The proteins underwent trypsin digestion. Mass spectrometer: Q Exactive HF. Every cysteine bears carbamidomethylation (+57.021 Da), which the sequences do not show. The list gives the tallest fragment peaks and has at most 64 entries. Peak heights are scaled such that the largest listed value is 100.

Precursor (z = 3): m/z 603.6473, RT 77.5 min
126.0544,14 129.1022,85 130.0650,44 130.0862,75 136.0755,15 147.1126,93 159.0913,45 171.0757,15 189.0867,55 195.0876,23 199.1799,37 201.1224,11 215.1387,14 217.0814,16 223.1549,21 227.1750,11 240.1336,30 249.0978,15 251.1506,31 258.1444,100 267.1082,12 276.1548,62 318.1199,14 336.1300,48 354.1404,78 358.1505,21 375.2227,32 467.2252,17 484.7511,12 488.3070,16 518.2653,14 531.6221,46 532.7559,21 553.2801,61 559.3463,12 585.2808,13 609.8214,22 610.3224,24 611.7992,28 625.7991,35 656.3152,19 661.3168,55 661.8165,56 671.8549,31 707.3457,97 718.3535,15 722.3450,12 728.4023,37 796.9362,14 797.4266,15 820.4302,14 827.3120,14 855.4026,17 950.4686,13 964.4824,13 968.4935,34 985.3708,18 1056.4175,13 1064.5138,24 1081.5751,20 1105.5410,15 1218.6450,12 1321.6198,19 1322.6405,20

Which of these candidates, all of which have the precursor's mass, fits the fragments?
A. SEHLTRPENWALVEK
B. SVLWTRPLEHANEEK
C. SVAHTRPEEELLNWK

A = SEHLTRPENWALVEK.

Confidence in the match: 99%
Fragment assignments: 147.1126: y1; 276.1548: y2; 375.2227: y3; 488.3070: y4; 559.3463: y5; 671.8549: y11++; 728.4023: y12++; 796.9362: y13++; 531.6221: y13+++; 217.0814: b2; 354.1404: b3; 467.2252: b4; 950.4686: b8; 1064.5138: b9; 532.7559: b9++; 625.7991: b10++; 1321.6198: b11; 661.3168: b11++; 129.1022: y1-H2O; 130.0862: y1-NH3; 258.1444: y2-H2O; 336.1300: b3-H2O; 707.3457: b6-NH3; 189.0867: a2; 215.1387: internal-LT; 223.1549: internal-HL-CO; 249.0978: internal-EH-H2O; 251.1506: internal-HL; 267.1082: internal-EH; 159.0913: immonium W; 661.8165: b11++ isotope